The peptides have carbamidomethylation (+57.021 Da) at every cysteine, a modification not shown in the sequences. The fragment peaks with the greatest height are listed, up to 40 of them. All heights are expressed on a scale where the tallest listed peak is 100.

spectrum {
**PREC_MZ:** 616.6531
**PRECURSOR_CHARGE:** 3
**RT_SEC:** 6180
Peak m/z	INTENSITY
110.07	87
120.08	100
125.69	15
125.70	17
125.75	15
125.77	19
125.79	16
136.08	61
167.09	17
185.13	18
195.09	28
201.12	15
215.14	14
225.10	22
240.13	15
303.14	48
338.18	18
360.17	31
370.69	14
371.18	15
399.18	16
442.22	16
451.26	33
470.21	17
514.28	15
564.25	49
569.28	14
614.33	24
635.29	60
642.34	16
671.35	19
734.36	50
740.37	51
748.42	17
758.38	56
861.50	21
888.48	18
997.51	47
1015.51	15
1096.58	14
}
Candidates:
1) HSILYGSLGSVVAGFGHF - 0.99
Monoisotopic mass: 1846.9366 Da; Error: +0.5 ppm; Intensity explained: 76%; Backbone bonds with an ion: 12 of 17; Organism: Homo sapiens
Assignments:
* 110.07 = imm. H
* 120.08 = imm. F
* 136.08 = imm. Y
* 167.09 = internal GH-CO
* 195.09 = internal GH
* 201.12 = internal SI
* 225.10 = b2
* 303.14 = y2
* 338.18 = b3
* 360.17 = y3
* 370.69 = b7-H2O(2+)
* 399.18 = internal GFGH
* 451.26 = b4
* 564.25 = y5
* 614.33 = b5
* 635.29 = y6
* 671.35 = b6
* 734.36 = y7
* 740.37 = b7-H2O
* 758.38 = b7
* 997.51 = b10-H2O
* 1015.51 = b10
* 1096.58 = b11-H2O

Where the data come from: The biological source of the sample is Homo sapiens. Burkitt lymphoma cell lysates digested; whole proteome and phosphotyrosine-enriched peptides analysed by LC-MS/MS on a Q Exactive. Conditions of this sample: material: Burkitt lymphoma cells; extract: phosphotyrosine enrichment; method: Q Exactive LC-MS/MS. Fragmentation | HCD.